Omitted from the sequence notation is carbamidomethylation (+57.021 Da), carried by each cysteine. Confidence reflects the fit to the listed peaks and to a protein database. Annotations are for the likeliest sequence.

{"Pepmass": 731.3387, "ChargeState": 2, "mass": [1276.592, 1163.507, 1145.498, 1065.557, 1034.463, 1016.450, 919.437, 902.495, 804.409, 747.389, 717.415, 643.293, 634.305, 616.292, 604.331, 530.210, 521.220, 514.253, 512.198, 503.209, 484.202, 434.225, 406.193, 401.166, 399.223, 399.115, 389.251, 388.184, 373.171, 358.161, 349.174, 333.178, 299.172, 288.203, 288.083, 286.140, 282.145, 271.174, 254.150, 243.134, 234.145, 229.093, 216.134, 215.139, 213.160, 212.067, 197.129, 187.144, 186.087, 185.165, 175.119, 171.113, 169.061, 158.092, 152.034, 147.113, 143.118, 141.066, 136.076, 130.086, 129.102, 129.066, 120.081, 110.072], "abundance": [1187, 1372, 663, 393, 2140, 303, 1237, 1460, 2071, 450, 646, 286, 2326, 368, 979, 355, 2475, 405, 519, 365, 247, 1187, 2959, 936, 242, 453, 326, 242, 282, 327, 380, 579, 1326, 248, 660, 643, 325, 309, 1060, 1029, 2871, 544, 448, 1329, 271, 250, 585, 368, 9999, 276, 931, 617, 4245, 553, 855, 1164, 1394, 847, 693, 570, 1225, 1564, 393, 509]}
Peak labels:
147.113  y1
234.145  y2
349.174  y3
406.193  y4
521.220  y5
634.305  y6
747.389  y7
804.409  y8
919.437  y9
1034.463  y10
1163.507  y11
1276.592  y12
186.087  b2
299.172  b3
129.102  y1-H2O
130.086  y1-NH3
216.134  y2-H2O
388.184  y4-H2O
503.209  y5-H2O
616.292  y6-H2O
1016.450  y10-H2O
1145.498  y11-H2O
169.061  b2-NH3
282.145  b3-NH3
158.092  a2
271.174  a3
143.118  internal GL-CO
171.113  internal GL
215.139  internal LE-CO
243.134  internal LE
286.140  internal DGL
288.083  internal DDG
358.161  internal LED
399.223  internal DGLL
401.166  internal DDGL
Plausible peptides:
- GQLEDDGLLDGDSK 0.99
Molecular formula: C59H96N16O27
Theoretical neutral mass: 1460.6631 Da
Matched intensity: 74%
Bonds covered: 12 of 13
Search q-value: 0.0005
Neutral mass: 1460.663 Da

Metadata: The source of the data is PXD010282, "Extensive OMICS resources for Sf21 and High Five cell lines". The study covers Spodoptera frugiperda and Trichoplusia ni. Sample conditions: strain: Sf21; material: cells; extract: tryptic peptides, high pH reversed-phase prefractionated; method: MaxQuant Andromeda peak list, HCD FTMS. Proteolysis: trypsin. Peaks come from MaxQuant's processed lists, in which most multiply charged fragments are given as 1+.